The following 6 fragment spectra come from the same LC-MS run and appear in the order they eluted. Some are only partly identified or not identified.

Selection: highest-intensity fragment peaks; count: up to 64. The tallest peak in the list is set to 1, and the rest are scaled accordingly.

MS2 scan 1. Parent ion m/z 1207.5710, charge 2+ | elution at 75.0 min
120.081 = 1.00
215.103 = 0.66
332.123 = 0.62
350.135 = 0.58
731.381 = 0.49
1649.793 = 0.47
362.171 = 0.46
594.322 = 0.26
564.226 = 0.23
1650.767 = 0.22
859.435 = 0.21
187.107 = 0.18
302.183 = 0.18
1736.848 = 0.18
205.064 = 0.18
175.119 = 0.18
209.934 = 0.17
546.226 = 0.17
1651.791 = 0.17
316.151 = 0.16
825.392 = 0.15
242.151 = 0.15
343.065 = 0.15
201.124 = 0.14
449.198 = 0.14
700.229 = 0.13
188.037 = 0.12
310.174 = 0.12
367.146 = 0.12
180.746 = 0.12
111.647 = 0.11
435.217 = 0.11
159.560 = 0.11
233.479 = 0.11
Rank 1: DVFSDISPADASYSVQHGNLYK with an M+1 precursor (90%)
Modifications: none
Formula: C107H157N27O37
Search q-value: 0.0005
Taxon: Phaeodactylum tricornutum
Residues the ladder does not order: D1-V2, P8-V15, G18-L20, Y21-K22
Fragment ions:
  310.174 y2 +YK
  594.322 y5 +GNL
  731.381 y6 +H
  859.435 y7 +Q
  1649.793 y15
  825.392 y15^2
  1736.848 y16 +S
  215.103 b2 +DV
  362.171 b3 +F
  449.198 b4 +S
  564.226 b5 +D
  546.226 b5-H2O
  187.107 a2
  201.124 internal-IS
  316.151 internal-SDI
  332.123 internal-FSD-H2O
  350.135 internal-FSD
  120.081 imm F

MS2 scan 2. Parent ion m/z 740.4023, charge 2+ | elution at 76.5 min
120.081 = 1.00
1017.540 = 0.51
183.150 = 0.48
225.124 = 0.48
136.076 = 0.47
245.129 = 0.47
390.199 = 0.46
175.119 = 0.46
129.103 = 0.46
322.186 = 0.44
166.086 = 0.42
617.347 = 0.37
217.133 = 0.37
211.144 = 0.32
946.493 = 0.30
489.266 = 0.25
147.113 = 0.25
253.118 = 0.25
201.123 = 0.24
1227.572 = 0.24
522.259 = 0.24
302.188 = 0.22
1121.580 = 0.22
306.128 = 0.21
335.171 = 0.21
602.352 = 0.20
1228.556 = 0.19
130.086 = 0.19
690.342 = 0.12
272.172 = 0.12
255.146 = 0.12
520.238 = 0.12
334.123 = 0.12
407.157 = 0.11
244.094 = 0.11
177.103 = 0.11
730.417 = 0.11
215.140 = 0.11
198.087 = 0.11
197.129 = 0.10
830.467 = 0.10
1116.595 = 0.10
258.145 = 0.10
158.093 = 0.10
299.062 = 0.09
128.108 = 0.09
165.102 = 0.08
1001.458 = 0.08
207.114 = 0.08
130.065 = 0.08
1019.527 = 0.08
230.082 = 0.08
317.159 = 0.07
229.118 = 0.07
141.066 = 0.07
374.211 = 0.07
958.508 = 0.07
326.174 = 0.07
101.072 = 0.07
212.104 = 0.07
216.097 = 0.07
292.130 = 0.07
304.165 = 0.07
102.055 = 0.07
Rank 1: FPIYQDIIVNEK with an M+1 precursor (99%)
Modifications: none
Formula: C70H107N15O20
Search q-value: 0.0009
Taxon: Phaeodactylum tricornutum
Residues the ladder does not order: F1-P2, Y4-Q5, D6-I7, N10-E11
Fragment ions:
  147.113 y1 +K
  390.199 y3 +NE
  489.266 y4 +V
  602.352 y5 +I
  830.467 y7 +DI
  1121.580 y9 +YQ
  245.129 b2 +FP
  129.103 y1-H2O
  130.086 y1-NH3
  258.145 y2-H2O
  217.133 a2
  374.211 internal-PIY
  407.157 internal-YQD
  520.238 internal-IYQD
  101.072 imm Q
  102.055 imm E
  120.081 imm F
  136.076 imm Y

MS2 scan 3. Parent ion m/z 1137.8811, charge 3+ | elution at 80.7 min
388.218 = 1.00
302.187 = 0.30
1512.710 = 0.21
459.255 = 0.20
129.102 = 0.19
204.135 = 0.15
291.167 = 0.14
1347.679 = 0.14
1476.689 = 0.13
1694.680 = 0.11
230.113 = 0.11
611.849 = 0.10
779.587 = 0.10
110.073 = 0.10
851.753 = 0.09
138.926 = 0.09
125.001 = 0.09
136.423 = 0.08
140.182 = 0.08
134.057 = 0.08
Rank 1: AALGAGYDSEAQYDRDDSVREEIIEVVAPSGK with an M+1 precursor (55%); else other (45%)
Fragment ions:
  204.135 y2 +GK
  291.167 y3 +S
  388.218 y4 +P
  459.255 y5 +A
  1476.689 b27^2
  129.102 y1-H2O

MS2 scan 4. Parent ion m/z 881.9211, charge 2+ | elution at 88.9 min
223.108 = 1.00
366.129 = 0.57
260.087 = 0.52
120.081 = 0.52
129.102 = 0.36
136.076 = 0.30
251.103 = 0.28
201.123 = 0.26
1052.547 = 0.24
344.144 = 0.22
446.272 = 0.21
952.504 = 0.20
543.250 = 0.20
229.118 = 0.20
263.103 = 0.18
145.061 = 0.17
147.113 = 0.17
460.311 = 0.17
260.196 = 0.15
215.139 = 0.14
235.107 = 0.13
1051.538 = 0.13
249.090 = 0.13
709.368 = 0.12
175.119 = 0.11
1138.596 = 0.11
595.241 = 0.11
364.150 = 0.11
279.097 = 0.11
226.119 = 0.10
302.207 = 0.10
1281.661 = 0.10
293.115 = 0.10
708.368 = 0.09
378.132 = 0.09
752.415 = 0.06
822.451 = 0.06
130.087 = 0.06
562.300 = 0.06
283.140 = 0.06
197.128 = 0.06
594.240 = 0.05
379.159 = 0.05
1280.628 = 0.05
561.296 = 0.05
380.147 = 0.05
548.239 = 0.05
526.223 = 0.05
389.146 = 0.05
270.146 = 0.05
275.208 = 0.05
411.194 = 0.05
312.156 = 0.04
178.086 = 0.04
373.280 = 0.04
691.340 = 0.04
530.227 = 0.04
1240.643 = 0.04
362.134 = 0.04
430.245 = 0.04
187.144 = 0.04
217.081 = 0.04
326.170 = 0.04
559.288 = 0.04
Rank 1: SGDFDTSVAEYESILK with an M+2 precursor (99%)
Modifications: none
Formula: C77H117N17O30
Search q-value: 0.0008
Taxon: Phaeodactylum tricornutum
Residues the ladder does not order: S1-G2, F4-T6, S7-V8, A9-E10, Y11-E12
Fragment ions:
  147.113 y1 +K
  260.196 y2 +L
  373.280 y3 +I
  460.311 y4 +S
  752.415 y6 +YE
  952.504 y8 +AE
  1138.596 y10 +SV
  145.061 b2 +SG
  260.087 b3 +D
  129.102 y1-H2O
  130.087 y1-NH3
  389.146 b4-H2O
  362.134 internal-YES-H2O
  364.150 internal-FDT
  380.147 internal-YES
  120.081 imm F
  136.076 imm Y

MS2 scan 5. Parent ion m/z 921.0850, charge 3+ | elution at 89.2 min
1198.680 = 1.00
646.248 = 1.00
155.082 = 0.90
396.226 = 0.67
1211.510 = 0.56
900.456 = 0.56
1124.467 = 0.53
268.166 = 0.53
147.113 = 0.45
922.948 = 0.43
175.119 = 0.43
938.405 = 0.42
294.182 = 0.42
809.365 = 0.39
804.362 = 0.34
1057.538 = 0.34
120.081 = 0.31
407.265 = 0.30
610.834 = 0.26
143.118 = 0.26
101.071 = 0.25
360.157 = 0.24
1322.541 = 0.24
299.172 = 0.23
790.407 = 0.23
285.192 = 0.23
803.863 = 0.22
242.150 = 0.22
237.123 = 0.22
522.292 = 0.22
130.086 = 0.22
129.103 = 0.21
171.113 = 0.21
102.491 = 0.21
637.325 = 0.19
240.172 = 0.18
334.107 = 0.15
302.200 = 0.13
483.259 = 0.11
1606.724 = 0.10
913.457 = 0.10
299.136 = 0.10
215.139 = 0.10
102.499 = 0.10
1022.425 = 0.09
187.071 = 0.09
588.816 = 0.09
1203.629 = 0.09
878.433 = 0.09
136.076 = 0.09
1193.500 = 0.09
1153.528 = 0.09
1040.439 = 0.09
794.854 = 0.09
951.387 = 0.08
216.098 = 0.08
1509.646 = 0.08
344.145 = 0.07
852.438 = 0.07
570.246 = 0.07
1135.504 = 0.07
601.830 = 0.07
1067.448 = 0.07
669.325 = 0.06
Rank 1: GGTTGYDM[+15.9949]AVALPGLQSGEEGDDDLFK with an M+2 precursor (99%)
Modifications: oxidation on M8
Formula: C117H179N29O46S
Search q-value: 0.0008
Residues the ladder does not order: G1-T3, T4-A11, G14-Q16, G21-D22
Fragment ions:
  147.113 y1 +K
  294.182 y2 +F
  407.265 y3 +L
  522.292 y4 +D
  637.325 y5 +D
  809.365 y7 +GD
  938.405 y8 +E
  1067.448 y9 +E
  1124.467 y10 +G
  1211.510 y11 +S
  1509.646 y14 +GLQ
  1606.724 y15 +P
  803.863 y15^2
  216.098 b3 +GGT
  1040.439 b11
  1153.528 b12 +L
  129.103 y1-H2O
  130.086 y1-NH3
  1193.500 y11-H2O
  1322.541 y12-NH3
  794.854 y15-H2O^2
  299.136 b4-H2O
  951.387 b10-H2O
  1022.425 b11-H2O
  1135.504 b12-H2O
  242.150 internal-AVA
  268.166 internal-LPG
  299.172 internal-GLQ
  334.107 internal-DM[+15.9949]A
  344.145 internal-DDL
  396.226 internal-PGLQ
  483.259 internal-PGLQS
  101.071 imm Q
  120.081 imm F
  136.076 imm Y
  804.362 y15^2+i

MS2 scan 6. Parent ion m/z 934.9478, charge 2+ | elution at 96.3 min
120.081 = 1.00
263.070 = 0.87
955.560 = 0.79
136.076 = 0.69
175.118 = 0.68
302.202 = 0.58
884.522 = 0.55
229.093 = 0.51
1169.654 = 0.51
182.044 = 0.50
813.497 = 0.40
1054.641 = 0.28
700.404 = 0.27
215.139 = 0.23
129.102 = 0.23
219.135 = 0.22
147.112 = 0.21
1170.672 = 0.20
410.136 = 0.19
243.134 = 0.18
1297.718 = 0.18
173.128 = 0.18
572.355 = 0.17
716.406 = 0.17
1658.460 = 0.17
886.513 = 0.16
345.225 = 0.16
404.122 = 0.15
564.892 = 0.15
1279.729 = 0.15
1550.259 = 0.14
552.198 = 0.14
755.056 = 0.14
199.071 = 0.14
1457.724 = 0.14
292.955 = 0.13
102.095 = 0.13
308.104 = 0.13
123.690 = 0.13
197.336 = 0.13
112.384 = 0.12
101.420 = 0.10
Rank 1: DM[+15.9949]FC[+57.0215]QDVAALQNLGIR with an M+2 precursor (99%)
Modifications: oxidation on M2 and carbamidomethylation on C4
Formula: C78H127N23O26S2
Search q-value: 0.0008
Taxon: Phaeodactylum tricornutum
Residues the ladder does not order: D1-M2, N12-L13, G14-I15
Fragment ions:
  175.118 y1 +R
  345.225 y3 +GI
  572.355 y5 +NL
  700.404 y6 +Q
  813.497 y7 +L
  884.522 y8 +A
  955.560 y9 +A
  1054.641 y10 +V
  1169.654 y11 +D
  1297.718 y12 +Q
  263.070 b2 +DM[+15.9949]
  410.136 b3 +F
  1279.729 y12-H2O
  199.071 b2-CH4SO
  308.104 internal-FC[+57.0215]
  404.122 internal-C[+57.0215]QD
  120.081 imm F

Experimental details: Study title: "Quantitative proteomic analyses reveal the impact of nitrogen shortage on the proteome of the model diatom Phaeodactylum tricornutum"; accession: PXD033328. Organism of origin: Phaeodactylum tricornutum. Experimental condition: strain: Pt1 CCMP2561; material: cells; time: 7 days. Digestion was done with trypsin. Instrument and fragmentation method: Q Exactive HF, HCD.